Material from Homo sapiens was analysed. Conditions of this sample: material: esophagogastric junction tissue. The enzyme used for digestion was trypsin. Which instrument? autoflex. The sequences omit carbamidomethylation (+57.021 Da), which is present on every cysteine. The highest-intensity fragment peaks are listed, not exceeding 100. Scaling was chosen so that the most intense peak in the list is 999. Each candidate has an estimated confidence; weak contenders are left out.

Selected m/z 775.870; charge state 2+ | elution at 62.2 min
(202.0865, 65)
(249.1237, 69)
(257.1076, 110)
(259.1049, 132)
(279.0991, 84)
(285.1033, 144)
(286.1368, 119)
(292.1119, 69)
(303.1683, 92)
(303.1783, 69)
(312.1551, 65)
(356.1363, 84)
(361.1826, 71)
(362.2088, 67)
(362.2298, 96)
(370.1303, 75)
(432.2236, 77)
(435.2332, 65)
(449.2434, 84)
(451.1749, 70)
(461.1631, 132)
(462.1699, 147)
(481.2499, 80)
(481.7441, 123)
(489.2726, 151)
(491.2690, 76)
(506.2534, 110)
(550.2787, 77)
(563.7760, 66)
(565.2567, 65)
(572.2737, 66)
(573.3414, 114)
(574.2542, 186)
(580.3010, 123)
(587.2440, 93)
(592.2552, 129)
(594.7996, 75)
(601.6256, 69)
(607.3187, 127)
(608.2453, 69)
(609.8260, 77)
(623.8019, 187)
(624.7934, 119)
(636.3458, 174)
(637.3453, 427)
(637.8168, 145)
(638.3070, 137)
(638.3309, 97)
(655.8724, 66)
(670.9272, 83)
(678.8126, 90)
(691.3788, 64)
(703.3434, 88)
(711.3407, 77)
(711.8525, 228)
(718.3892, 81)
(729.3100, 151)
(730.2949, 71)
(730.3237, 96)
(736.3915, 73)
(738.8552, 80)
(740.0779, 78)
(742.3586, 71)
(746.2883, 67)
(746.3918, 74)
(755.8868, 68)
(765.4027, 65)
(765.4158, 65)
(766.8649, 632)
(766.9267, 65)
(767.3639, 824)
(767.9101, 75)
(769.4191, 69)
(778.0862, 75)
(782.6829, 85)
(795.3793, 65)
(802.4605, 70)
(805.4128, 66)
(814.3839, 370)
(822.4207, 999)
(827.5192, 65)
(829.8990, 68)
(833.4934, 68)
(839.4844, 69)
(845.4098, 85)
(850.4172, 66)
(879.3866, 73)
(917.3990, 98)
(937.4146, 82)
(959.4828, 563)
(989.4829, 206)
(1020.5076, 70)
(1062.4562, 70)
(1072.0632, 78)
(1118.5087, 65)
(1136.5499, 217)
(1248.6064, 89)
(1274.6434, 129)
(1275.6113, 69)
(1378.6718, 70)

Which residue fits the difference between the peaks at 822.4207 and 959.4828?
The gap amounts to 137.0621; the matching residue is histidine (H) at residue mass 137.0589.

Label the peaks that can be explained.
249.1237: a_2 | 259.1049: b_2-H2O | 461.1631: b_4-H2O | 489.2726: y_4 | 574.2542: b_5-H2O | 580.3010: y_9++ | 587.2440: b_9-NH3++ | 592.2552: b_5 | 636.3458: y_5 | 637.8168: y_10++ | 711.3407: y_11++ | 729.3100: b_6 | 766.8649: parent-H2O++ | 767.3639: parent-NH3++ | 805.4128: y_6-NH3 | 822.4207: y_6 | 959.4828: y_7 | 1062.4562: b_8 | 1274.6434: y_10

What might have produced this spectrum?
EFDSLHWFQSVR (confident)

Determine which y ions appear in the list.
y4, y5, y6, y7, y9, y10 and y11.

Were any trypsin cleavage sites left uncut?
No.

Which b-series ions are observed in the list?
b5, b6 and b8.